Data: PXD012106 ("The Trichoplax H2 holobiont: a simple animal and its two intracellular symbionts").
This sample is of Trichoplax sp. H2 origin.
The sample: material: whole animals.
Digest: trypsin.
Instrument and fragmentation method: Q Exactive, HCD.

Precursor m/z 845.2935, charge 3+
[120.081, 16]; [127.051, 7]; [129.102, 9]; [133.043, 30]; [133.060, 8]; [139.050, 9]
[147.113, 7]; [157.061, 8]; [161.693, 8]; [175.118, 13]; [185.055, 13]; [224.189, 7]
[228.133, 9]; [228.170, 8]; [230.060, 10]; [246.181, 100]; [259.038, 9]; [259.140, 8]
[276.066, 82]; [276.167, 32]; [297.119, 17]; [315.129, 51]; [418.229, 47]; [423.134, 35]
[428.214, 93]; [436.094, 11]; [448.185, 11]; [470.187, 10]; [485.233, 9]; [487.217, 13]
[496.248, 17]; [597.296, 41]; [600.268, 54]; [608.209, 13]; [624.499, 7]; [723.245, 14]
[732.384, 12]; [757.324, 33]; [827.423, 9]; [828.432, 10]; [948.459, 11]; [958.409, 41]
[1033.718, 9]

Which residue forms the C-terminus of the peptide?
It is arginine (R).

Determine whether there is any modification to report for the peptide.
Yes. Modification(s): carbamidomethylation on C1, carbamidomethylation on C7, carbamidomethylation on C8 and carbamidomethylation on C16.

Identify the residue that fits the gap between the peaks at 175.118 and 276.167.
A difference of 101.049 is observed; it matches threonine (T), residue mass 101.048.

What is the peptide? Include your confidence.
{"C[Carbamidomethyl]DFGQDC[Carbamidomethyl]C[Carbamidomethyl]DSSDENSC[Carbamidomethyl]TGYTR": "99%"}

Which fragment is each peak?
- 175.118: y1
- 276.167: y2
- 496.248: y4
- 597.296: y5
- 757.324: y6
- 958.409: y8
- 276.066: b2
- 423.134: b3
- 608.209: b5
- 723.245: b6
- 259.140: y2-NH3
- 133.043: a1
- 436.094: DC[Carbamidomethyl]C[Carbamidomethyl] internal
- 448.185: DFGQ internal
- 120.081: F immonium

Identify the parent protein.
MAM domain-containing protein (TRIADDRAFT_64188, B3S5U0, Trichoplax adhaerens), residues 2072 to 2092.